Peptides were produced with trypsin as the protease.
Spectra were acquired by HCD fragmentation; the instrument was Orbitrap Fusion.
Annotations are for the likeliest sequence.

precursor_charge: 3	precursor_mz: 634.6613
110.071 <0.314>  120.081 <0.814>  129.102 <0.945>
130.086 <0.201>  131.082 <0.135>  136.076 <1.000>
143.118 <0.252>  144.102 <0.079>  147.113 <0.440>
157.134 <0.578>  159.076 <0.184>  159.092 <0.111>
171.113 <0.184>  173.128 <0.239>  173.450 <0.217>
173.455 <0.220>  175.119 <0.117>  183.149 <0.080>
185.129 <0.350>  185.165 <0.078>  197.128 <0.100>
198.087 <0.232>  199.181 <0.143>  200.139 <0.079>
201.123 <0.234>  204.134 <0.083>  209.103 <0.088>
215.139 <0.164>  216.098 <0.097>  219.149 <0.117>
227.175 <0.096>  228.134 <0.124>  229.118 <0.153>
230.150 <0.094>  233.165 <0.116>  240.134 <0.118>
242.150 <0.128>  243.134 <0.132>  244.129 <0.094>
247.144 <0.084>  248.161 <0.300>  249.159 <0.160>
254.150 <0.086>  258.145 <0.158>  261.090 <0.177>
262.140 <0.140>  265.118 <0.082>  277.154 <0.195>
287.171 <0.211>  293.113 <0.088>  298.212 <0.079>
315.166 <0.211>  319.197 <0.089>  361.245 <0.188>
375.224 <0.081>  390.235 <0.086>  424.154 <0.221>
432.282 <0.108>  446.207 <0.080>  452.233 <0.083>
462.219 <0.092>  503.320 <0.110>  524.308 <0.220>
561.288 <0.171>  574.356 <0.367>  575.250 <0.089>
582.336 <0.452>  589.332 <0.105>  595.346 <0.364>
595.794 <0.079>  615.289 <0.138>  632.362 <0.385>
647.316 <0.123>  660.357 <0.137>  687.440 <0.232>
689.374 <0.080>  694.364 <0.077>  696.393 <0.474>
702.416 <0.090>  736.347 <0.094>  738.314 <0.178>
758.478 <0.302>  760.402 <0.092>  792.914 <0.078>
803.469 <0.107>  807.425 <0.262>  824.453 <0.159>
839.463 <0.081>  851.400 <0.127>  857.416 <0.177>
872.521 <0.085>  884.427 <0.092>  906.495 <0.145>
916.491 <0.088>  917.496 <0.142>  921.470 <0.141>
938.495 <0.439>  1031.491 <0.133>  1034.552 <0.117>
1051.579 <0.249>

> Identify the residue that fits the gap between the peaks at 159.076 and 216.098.
The gap comes to 57.022. The residue that fits is glycine (G), residue mass 57.021.

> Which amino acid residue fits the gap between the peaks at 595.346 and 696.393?
The observed gap, 101.047, agrees with the residue mass of threonine (T), 101.048.

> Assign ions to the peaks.
y1 +K 147.11; y2 +T 248.16; y3 +L 361.25; y4 +Y 524.31; y5 +A 595.35; y6 +T 696.39; y7 +Q 824.45; y8 +N 938.50; y9 +L 1051.58; b2 +AS 159.08; b3 +G 216.10; b4 +V 315.17; b5 +M 446.21; b6 +E 575.25; b7 +Y 738.31; b8 +L 851.40; y1-H2O 129.10; y1-NH3 130.09; y2-H2O 230.15; y7-NH3 807.43; y8-NH3 921.47; y9-NH3 1034.55; b3-H2O 198.09; a2 131.08; a4 287.17; int SGV 244.13; int MEY 424.15; immonium Y 136.08

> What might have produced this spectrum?
ASGVMEYLLNQTAYLTK
Conf.: secure, 99%
Lower-ranked matches: none
Probable co-eluting peptide: AVLQNPLGTVVFVVEEGK, 3+, precursor 633.69. Ions: b2 171.11; y2 204.13; y4 462.22; y5 561.29; y6 660.36; y8 906.50